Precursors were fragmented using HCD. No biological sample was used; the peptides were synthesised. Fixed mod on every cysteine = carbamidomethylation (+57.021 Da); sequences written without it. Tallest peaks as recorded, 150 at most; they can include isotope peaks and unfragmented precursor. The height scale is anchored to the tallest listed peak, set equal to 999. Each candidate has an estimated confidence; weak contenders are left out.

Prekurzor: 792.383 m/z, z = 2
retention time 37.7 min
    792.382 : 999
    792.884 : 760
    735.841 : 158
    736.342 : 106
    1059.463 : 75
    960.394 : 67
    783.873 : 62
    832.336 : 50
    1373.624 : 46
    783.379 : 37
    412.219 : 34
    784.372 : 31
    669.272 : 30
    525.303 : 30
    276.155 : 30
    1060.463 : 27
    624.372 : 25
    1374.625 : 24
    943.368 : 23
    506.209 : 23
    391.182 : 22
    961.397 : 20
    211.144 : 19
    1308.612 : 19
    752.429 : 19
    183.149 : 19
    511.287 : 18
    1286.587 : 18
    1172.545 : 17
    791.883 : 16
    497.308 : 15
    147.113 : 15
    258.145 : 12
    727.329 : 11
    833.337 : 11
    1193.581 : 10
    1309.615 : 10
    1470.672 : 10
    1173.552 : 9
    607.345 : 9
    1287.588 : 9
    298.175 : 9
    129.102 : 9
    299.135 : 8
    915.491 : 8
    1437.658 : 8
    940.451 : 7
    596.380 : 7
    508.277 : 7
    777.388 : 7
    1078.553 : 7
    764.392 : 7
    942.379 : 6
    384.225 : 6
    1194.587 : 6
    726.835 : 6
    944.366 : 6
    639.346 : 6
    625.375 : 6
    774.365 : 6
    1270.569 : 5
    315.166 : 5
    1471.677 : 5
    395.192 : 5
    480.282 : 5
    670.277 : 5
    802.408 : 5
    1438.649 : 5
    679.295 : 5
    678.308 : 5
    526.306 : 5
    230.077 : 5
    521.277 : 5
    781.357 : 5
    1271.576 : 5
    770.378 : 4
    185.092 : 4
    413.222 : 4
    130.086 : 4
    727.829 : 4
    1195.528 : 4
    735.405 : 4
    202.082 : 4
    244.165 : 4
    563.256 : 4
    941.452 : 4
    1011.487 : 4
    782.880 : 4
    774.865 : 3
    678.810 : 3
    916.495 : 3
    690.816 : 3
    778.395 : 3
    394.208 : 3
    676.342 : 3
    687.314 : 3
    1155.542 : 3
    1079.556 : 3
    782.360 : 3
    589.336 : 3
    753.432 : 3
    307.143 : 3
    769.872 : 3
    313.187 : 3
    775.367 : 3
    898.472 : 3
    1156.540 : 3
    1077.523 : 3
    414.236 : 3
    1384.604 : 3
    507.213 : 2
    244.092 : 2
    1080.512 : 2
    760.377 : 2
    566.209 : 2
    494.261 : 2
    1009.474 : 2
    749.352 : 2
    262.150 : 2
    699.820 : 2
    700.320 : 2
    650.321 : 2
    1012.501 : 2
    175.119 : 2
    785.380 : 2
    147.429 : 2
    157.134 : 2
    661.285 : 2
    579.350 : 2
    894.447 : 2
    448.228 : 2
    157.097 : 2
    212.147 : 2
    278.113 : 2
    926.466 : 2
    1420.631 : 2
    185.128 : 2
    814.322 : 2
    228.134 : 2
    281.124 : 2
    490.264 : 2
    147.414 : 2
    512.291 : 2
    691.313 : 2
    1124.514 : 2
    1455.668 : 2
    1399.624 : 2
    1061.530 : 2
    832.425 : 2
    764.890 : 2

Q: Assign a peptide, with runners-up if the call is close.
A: LPSNLVQYYDDEK, 99%

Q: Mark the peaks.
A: y1 (147.11), y2 (276.16), y3 (391.18), y4 (506.21), y5 (669.27), y6 (832.34), y7 (960.39), y8 (1059.46), y9 (1172.55), y10 (1286.59), y11 (1373.62), y11++ (687.31), y12 (1470.67), y12++ (735.84), b2 (211.14), b3 (298.18), b4 (412.22), b5 (525.30), b6 (624.37), b7 (752.43), b8 (915.49), b9 (1078.55), b10 (1193.58), b11 (1308.61), b12 (1437.66), y1-H2O (129.10), y1-NH3 (130.09), y2-H2O (258.15), y6-H2O (814.32), y7-H2O (942.38), y7-NH3 (943.37), y11-H2O++ (678.31), y12-H2O++ (726.84), y12-NH3++ (727.33), b4-H2O (394.21), b4-NH3 (395.19), b5-NH3 (508.28), b6-NH3 (607.35), b7-NH3 (735.41), b8-NH3 (898.47), b9-NH3 (1061.53), b12-NH3 (1420.63), a2 (183.15), a4 (384.23), a5 (497.31), a6 (596.38), parent-H2O++ (783.38), parent-NH3++ (783.87), parent++ (792.38), int(PS-CO) (157.10), int(PS) (185.09), int(SN) (202.08), int(NL) (228.13), int(PSN-H2O) (281.12), int(PSN) (299.14), int(SNL) (315.17), int(SNLV) (414.24), int(PSNLV) (511.29), int(PSNLVQ) (639.35), b2 13C (212.15), b4 13C (413.22), y4 13C (507.21), int(PSNLV) 13C (512.29), b5 13C (526.31), b6 13C (625.38), y5 13C (670.28), y11-H2O++ 13C (678.81), y12-NH3++ 13C (727.83), y12++ 13C (736.34), b7 13C (753.43), parent-NH3++ 13C (784.37), parent++ 13C (792.88), y6 13C (833.34), b8 13C (916.50), y7-NH3 13C (944.37), y7 13C (961.40), y8 13C (1060.46), b9 13C (1079.56), y9 13C (1173.55), b10 13C (1194.59), y10 13C (1287.59), b11 13C (1309.62), y11 13C (1374.63), b12 13C (1438.65), y12 13C (1471.68)